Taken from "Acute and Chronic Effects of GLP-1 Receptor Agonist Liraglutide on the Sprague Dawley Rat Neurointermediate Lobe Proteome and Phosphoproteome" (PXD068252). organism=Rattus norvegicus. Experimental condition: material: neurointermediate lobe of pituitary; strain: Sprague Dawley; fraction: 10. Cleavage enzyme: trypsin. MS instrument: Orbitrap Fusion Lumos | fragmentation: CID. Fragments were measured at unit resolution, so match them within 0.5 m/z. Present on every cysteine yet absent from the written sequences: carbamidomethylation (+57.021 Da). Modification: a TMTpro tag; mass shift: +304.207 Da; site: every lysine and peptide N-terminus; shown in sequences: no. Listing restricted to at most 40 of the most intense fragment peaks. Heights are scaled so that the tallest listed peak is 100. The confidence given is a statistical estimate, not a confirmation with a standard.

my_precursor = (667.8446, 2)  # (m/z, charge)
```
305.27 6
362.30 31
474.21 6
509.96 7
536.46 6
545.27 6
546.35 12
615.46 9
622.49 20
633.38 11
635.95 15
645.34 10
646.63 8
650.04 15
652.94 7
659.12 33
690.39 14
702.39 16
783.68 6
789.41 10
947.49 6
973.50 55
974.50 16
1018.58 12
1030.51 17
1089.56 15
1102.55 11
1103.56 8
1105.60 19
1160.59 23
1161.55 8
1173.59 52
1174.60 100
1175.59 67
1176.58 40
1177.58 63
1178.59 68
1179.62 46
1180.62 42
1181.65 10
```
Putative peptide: GPSSGPCAAAR
Probability: 99%
Runners-up: none in contention
PTMs: only the fixed ones
Explained intensity: 30%
From protein: Phosphatidylinositol 3,4,5-trisphosphate-dependent Rac exchanger 1 protein (Prex1, A0A8I6GLR6)
Position in protein: 26-36
Protein's organism: Rattus norvegicus
Observed mass: 1333.675 Da
Order taken from the database: P2-S3, P6-C7
Peak annotations: 973.50 (y10), 659.12 (p-H2O++), 362.30 (b1), 1160.59 (b10), 974.50 (y10 13C), 702.39 (y7), 1089.56 (b9), 690.39 (b5), 546.35 (b3), 1018.58 (b8), 633.38 (b4), 789.41 (y8), 645.34 (y6), 615.46 (b4-H2O), 1161.55 (b10 13C), 947.49 (b7)